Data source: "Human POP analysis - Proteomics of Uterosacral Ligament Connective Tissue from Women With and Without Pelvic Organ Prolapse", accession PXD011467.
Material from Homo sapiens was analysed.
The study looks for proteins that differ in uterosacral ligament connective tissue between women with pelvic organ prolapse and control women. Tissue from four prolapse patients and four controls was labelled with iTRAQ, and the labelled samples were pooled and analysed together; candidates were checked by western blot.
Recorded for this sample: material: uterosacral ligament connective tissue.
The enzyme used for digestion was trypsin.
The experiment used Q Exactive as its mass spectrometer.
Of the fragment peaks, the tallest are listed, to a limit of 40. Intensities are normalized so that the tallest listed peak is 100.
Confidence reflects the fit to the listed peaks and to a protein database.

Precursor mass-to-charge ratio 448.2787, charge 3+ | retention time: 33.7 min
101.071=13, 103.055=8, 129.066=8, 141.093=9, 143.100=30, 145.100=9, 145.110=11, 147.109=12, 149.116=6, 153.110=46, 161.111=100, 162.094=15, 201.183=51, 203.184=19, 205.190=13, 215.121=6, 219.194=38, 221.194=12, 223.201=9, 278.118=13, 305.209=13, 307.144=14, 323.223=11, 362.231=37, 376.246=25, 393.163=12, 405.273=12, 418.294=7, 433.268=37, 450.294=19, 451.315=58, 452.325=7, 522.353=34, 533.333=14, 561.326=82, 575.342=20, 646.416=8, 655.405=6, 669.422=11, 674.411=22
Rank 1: [iTRAQ8plex]-GAQLFAK[iTRAQ8plex] [confident, 99%]
Precursor error: -6.5 ppm
Taxon: Homo sapiens
Observed mass: 1341.814 Da
Peak identities:
y1: 451.315
y2: 522.353
y3: 669.422
b1: 362.231
b2: 433.268
b3: 561.326
b4: 674.411
a2: 405.273
a3: 533.333
a4: 646.416
immonium Q: 101.071
intact tag: 305.209